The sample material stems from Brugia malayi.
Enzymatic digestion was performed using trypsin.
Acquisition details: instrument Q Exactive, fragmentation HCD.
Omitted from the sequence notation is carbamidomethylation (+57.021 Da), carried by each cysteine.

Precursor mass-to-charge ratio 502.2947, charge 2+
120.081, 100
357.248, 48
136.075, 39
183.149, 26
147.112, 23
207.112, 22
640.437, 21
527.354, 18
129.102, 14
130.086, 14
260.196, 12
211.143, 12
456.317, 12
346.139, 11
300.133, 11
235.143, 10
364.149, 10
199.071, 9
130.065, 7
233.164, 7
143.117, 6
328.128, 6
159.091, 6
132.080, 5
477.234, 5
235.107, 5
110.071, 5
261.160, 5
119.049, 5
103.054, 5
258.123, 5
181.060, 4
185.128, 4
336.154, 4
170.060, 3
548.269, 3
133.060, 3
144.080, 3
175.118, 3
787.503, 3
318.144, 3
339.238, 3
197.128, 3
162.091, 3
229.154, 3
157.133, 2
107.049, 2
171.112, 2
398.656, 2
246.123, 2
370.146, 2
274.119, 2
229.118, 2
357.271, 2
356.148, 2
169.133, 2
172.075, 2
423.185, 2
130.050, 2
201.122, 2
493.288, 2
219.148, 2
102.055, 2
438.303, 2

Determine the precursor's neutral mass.
By the relation M = (m/z − 1.00728) × 2, M is 1002.575 Da.

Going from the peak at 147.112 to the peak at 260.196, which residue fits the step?
The gap is 113.084, which matches leucine or isoleucine (L/I), residue mass 113.084.

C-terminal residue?
K, that is, lysine.

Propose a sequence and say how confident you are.
(ac)-SSFLAVPLK (prob. 0.99)

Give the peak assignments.
120.081 = F immonium | 357.248 = y3+ | 183.149 = internal-PL-CO | 147.112 = y1+ | 207.112 = internal-SF-CO | 640.437 = y6+ | 527.354 = y5+ | 129.102 = y1-H2O+ | 130.086 = y1-NH3+ | 260.196 = y2+ | 211.143 = internal-PL | 456.317 = y4+ | 346.139 = b3-H2O+ | 364.149 = b3+ | 199.071 = b2-H2O+ | 233.164 = internal-FL-CO | 143.117 = internal-AV-CO | 477.234 = b4+ | 235.107 = internal-SF | 261.160 = internal-FL | 185.128 = internal-LA | 336.154 = a3+ | 548.269 = b5+ | 787.503 = y7+ | 339.238 = y3-H2O+ | 197.128 = internal-VP | 157.133 = internal-LA-CO | 171.112 = internal-AV | 169.133 = internal-VP-CO | 130.050 = b1+ | 493.288 = prec-H2O++ | 102.055 = a1+ | 438.303 = y4-H2O+

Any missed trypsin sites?
None.